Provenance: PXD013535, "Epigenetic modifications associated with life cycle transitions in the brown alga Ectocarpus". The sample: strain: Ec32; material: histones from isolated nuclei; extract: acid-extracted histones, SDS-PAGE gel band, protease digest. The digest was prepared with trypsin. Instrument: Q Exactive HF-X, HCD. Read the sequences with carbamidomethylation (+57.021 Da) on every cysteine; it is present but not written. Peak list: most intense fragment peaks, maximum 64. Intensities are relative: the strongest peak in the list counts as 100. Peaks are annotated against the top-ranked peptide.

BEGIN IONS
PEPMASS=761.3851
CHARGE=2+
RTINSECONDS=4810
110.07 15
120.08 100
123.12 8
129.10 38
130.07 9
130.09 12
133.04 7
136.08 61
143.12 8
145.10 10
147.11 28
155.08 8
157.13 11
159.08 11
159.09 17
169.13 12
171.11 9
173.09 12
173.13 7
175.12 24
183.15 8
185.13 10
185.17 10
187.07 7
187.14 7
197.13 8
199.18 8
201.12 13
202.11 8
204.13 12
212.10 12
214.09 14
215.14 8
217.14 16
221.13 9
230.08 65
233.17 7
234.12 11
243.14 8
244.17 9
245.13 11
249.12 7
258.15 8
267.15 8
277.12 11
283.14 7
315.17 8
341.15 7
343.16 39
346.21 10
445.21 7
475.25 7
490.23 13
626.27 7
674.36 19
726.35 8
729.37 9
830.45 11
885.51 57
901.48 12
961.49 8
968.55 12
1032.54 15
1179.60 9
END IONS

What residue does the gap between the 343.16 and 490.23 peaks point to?
The gap comes to 147.07. The residue that fits is phenylalanine (F), residue mass 147.07.

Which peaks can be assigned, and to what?
147.11 is y1, 204.13 is y2, 346.21 is y4, 475.25 is y5, 885.51 is y9, 1032.54 is y10, 1179.60 is y11, 230.08 is b2, 343.16 is b3, 490.23 is b4, 129.10 is y1-H2O, 130.09 is y1-NH3, 258.15 is y3-NH3, 315.17 is a3, 120.08 is F immonium

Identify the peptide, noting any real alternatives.
1. DNLFM[+15.9949]PSLLEAAGK [secure]

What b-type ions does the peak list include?
b2, b3 and b4.